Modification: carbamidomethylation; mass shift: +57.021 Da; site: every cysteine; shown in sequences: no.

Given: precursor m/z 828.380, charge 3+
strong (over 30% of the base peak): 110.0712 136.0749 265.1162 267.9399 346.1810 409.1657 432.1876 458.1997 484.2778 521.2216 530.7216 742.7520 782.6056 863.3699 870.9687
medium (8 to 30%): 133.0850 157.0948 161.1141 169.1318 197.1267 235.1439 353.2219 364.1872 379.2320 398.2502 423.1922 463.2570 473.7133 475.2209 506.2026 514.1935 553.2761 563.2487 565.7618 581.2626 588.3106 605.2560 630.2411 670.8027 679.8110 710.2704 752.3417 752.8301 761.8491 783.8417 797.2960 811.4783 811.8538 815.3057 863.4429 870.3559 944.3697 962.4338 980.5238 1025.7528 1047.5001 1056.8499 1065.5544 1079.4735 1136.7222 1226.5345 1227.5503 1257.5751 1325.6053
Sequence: EPEAFDWSPVVTYVCDLEGNR
Confidence: 90%
Other contenders: none found
Modifications: only the fixed ones
Formula: C110H159N27O37S
Monoisotopic mass: 2482.1111 Da
Bonds covered: 8 of 20
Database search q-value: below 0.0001
Source protein: Nicotinamide N-methyltransferase (NNMT, P40261)
Position in protein: 101-121
Taxon: Homo sapiens
Observed mass: 2482.118 Da
Residues whose order the peaks leave open: E1-V10, C15-D16, G19-R21
Ions assigned: 136.0749 is immonium Y, 346.1810 is y_3, 364.1872 is VTY internal, 409.1657 is b_4-H2O, 432.1876 is y_7²⁺, 458.1997 is y_4-NH3, 475.2209 is y_4, 563.2487 is y_9²⁺, 588.3106 is y_5, 605.2560 is y_10-NH3²⁺, 863.3699 is y_7, 944.3697 is b_8-H2O, 962.4338 is y_8, 1226.5345 is y_10, 1257.5751 is b_11, 1325.6053 is y_11

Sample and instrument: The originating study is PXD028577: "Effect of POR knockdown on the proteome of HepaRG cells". The material is from Homo sapiens. Experimental condition: strain: HepaRG; material: differentiated HepaRG cells. The peptides result from digestion with trypsin. Measurements were performed with 6550 iFunnel Q-TOF LC/MS as the instrument.